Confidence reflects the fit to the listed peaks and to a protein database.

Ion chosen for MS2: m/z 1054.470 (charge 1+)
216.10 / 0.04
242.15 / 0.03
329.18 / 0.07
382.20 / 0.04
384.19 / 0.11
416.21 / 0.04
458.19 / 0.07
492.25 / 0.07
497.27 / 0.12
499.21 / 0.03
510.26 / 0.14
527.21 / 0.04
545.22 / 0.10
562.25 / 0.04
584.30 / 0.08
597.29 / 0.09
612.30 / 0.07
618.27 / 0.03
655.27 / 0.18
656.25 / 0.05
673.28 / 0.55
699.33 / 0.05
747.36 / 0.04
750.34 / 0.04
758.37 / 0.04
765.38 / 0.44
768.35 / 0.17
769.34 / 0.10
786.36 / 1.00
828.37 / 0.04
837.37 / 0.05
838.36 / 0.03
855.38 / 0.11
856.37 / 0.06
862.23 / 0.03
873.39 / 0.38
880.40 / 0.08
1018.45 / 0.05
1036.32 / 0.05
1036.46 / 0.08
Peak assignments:
216.10,internal SQ
242.15,internal QL
329.18,internal SQL
382.20,y3
384.19,internal PASQ
416.21,internal SQLS
458.19,b5
492.25,y4-H2O
497.27,internal PASQL
510.26,y4
527.21,b6-H2O
545.22,b6
584.30,internal PASQLS
597.29,y5
655.27,b7-H2O
656.25,b7-NH3
673.28,b7
747.36,y7-H2O
758.37,a8
765.38,y7
768.35,b8-H2O
769.34,b8-NH3
786.36,b8
855.38,b9-H2O
856.37,b9-NH3
873.39,b9
880.40,y8
1036.46,parent-H2O
Assignment: SSDPASQLSY
Estimated probability: 99%
Intensity explained: 89%
Source protein: Forkhead box protein M1 (FOXM1, Q08050)
Position in protein: 581-590
Taxon: Homo sapiens
Measured neutral mass: 1053.463 Da

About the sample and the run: Origin (species): Homo sapiens. Sample details: strain: A375; material: melanoma cells; genotype: wild type; extract: MHC class I immunopeptides (mild acid elution); method: Orbitrap Astral, data dependent acquisition. The spectra come from peptides that were not subjected to protease digestion. Fragmented by HCD.